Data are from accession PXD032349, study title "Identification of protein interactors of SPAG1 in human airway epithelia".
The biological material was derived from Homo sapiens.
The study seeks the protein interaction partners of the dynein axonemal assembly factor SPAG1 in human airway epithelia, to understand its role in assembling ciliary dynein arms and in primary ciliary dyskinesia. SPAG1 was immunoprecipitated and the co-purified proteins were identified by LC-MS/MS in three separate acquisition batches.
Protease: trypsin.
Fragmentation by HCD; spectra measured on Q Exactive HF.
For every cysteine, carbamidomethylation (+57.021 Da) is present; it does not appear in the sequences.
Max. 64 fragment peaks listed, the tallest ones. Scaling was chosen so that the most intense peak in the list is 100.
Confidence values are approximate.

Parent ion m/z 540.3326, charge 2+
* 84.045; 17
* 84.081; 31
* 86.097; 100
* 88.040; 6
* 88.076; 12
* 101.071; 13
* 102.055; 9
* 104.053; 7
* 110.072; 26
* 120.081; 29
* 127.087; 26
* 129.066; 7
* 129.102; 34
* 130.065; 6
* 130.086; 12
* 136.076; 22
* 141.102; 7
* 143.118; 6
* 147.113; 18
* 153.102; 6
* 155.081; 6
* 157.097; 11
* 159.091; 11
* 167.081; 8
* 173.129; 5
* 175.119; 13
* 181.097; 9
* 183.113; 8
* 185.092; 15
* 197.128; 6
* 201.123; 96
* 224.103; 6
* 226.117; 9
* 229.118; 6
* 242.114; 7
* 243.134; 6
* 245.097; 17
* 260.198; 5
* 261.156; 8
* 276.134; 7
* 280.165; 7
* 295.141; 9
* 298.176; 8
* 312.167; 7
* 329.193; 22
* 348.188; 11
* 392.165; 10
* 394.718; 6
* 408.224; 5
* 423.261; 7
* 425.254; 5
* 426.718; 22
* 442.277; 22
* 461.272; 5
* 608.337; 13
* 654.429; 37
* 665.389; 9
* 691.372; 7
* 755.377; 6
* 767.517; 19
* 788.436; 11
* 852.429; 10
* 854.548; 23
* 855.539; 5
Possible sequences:
#1 AGPSLLVLGPR (confidence 0.99)
Elemental formula: C49H86N14O13 | Matched intensity: 34% | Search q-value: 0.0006 | From protein: Unconventional myosin-XVIIIa (MYO18A, Q92614) | Location: 438-448 | Taxon: Homo sapiens | Cleavage: one end was not made by the enzyme | Residues the ladder does not order: A1-G2, L6-V7, G9-P10
What each peak is: 86.097 (immonium L/I) | 654.429 (y_6+) | 854.548 (y_8+) | 329.193 (y_3+) | 442.277 (y_4+) | 767.517 (y_7+) | 175.119 (y_1+) | 101.071 (a_2+) | 226.117 (b_3+) | 295.141 (b_4-H2O+) | 298.176 (int(PSL)) | 242.114 (int(GPS)) | 312.167 (y_3-NH3+) | 280.165 (int(PSL-H2O)) | 129.066 (b_2+) | 224.103 (int(GPS-H2O)) | 408.224 (b_5-H2O+) | 425.254 (y_4-NH3+)